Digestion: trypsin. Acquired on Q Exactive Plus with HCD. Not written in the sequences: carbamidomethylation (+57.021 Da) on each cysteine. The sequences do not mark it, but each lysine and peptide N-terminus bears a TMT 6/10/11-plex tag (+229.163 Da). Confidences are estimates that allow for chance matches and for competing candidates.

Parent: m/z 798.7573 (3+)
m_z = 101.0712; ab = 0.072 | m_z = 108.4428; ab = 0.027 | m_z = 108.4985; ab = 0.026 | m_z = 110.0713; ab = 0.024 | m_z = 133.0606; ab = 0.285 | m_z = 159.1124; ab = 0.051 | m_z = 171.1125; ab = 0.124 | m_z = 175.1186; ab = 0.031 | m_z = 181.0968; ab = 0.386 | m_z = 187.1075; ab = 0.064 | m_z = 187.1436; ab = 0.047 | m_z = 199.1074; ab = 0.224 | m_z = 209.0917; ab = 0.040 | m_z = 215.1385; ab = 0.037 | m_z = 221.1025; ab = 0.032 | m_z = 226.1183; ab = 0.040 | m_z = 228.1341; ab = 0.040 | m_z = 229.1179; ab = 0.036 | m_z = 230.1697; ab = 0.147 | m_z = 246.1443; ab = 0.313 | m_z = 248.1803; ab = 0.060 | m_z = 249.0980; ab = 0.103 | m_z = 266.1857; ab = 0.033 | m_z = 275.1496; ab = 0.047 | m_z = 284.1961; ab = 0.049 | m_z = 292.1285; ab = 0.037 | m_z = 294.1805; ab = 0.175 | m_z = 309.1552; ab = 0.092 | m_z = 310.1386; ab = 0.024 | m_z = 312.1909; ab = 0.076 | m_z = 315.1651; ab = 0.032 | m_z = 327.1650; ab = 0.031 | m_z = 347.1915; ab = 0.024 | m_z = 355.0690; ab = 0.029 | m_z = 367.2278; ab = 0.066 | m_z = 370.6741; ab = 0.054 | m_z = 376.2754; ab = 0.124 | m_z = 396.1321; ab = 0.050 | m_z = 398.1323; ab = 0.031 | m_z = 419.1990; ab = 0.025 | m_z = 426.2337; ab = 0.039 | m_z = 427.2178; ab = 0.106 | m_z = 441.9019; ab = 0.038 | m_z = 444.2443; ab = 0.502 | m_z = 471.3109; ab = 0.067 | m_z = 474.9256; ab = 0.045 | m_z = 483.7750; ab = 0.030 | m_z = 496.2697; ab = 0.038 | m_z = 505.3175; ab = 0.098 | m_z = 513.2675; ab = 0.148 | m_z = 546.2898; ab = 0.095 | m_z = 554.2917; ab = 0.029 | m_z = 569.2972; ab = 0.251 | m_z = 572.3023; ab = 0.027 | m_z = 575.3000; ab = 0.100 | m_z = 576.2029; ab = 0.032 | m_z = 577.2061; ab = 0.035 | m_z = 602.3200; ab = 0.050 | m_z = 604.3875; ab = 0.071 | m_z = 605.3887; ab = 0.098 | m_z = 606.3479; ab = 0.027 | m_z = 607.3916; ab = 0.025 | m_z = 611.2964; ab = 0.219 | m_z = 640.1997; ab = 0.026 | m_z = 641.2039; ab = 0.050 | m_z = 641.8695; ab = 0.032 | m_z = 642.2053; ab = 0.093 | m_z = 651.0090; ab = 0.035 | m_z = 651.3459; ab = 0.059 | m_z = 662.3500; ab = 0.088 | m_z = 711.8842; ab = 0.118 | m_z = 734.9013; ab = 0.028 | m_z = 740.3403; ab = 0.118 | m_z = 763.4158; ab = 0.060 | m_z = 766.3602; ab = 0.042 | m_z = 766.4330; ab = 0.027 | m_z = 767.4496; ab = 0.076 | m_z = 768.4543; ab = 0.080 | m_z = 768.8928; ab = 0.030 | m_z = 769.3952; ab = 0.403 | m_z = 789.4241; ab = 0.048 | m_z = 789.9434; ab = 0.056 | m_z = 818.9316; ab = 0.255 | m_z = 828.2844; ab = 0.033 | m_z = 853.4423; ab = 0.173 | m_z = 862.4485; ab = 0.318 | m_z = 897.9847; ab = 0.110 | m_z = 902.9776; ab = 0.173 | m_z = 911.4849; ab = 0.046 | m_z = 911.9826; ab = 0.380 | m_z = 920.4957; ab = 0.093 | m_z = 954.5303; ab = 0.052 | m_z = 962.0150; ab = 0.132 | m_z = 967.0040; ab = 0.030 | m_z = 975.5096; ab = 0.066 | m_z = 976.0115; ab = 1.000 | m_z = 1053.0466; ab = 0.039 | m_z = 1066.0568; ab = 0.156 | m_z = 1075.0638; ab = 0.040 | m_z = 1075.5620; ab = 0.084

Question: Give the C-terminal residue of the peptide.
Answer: Residue: asparagine (N).

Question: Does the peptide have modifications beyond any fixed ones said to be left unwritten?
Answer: None.

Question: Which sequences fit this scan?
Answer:
  HEDEPEKVDVSVQPTIN [99%]

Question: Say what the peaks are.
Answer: y1 = 133.0606, y2 = 246.1443, y3 = 347.1915, y4 = 444.2443, y5 = 572.3023, b1 = 367.2278, b2 = 496.2697, b3 = 611.2964, b4 = 740.3403, b4^2+ = 370.6741, b5^2+ = 419.1990, b7^2+ = 662.3500, b8^2+ = 711.8842, b9^2+ = 769.3952, b10^2+ = 818.9316, b11^2+ = 862.4485, b12^2+ = 911.9826, b13^2+ = 976.0115, b15^2+ = 1075.0638, y2-H2O = 228.1341, y2-NH3 = 229.1179, y4-H2O = 426.2337, y4-NH3 = 427.2178, y5-H2O = 554.2917, b11-H2O^2+ = 853.4423, b12-H2O^2+ = 902.9776, b13-H2O^2+ = 967.0040, b15-H2O^2+ = 1066.0568, internal VS-CO = 159.1124, internal PT-CO = 171.1125, internal PT-H2O = 181.0968, internal VS = 187.1075, internal TI-CO = 187.1436, internal PT = 199.1074, internal TI = 215.1385, internal QP = 226.1183, internal PTI-H2O = 294.1805, internal QPT-H2O = 309.1552, internal PTI = 312.1909, internal SVQ = 315.1651, internal QPT = 327.1650, Imm-Q = 101.0712, Imm-H = 110.0713, intact tag = 230.1697, b15^2+ isotope = 1075.5620

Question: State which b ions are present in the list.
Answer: b1, b2, b3, b4, b5, b7, b8, b9, b10, b11, b12, b13 and b15.

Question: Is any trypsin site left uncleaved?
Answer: Cleavage did not occur after K7; the total is 1.

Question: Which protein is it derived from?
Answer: Hydrogenase (DQK91_21735, A0A6P1ZDL0), residues 76 to 92 (not unique: other genes encoding it, 1).